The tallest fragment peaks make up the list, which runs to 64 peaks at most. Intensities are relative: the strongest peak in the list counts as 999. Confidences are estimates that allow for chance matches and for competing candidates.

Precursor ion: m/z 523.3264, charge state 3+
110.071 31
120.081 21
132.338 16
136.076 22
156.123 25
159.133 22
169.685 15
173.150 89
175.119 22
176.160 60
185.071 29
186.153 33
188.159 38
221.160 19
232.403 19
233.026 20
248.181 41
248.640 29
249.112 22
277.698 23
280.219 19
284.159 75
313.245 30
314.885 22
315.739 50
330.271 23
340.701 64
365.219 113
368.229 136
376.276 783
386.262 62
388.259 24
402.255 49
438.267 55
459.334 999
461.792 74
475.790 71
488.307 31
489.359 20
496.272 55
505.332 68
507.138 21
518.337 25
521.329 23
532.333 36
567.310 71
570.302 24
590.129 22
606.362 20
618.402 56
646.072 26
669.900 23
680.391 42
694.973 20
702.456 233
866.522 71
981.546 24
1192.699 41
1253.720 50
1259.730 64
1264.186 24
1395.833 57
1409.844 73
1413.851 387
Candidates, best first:
1) (tmt)-K(tmt)DTFLEK(tmt)	confident, 98%
Mods: a TMT 6/10/11-plex tag on the N-terminus, a TMT 6/10/11-plex tag on K1 and a TMT 6/10/11-plex tag on K7
Chemical formula: C64[13C]12H125N12[15N]3O19
Explained intensity: 29%
Bond coverage: 6 of 6
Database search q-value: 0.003
Protein: Vacuolar protein sorting 13 homolog C (VPS13C, A0A8C0MZ44)
Residues: 179-185
Ions assigned:
110.071 31 ?
120.081 21 imm(F)
132.338 16 ?
136.076 22 ?
156.123 25 ?
159.133 22 ?
169.685 15 ?
173.150 89 ?
175.119 22 ?
176.160 60 ?
185.071 29 ?
186.153 33 ?
188.159 38 ?
221.160 19 ?
232.403 19 ?
233.026 20 ?
248.181 41 ?
248.640 29 ?
249.112 22 ?
277.698 23 ?
280.219 19 ?
284.159 75 ?
313.245 30 ?
314.885 22 ?
315.739 50 ?
330.271 23 ?
340.701 64 ?
365.219 113 ?
368.229 136 ?
376.276 783 y1
386.262 62 ?
388.259 24 ?
402.255 49 b3++
438.267 55 ?
459.334 999 ?
461.792 74 ?
475.790 71 b4++
488.307 31 ?
489.359 20 ?
496.272 55 ?
505.332 68 ?
507.138 21 ?
518.337 25 ?
521.329 23 ?
532.333 36 b5++
567.310 71 ?
570.302 24 ?
590.129 22 ?
606.362 20 ?
618.402 56 y3
646.072 26 ?
669.900 23 ?
680.391 42 ?
694.973 20 ?
702.456 233 b2
866.522 71 y5
981.546 24 y6
1192.699 41 b6
1253.720 50 ?
1259.730 64 ?
1264.186 24 ?
1395.833 57 ?
1409.844 73 ?
1413.851 387 ?

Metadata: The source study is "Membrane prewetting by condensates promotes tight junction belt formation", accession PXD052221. The sample was prepared from Canis lupus familiaris. Recorded for this sample: strain: MDCK-II. The proteins underwent trypsin digestion. Mass spectrometer: Orbitrap Fusion Lumos.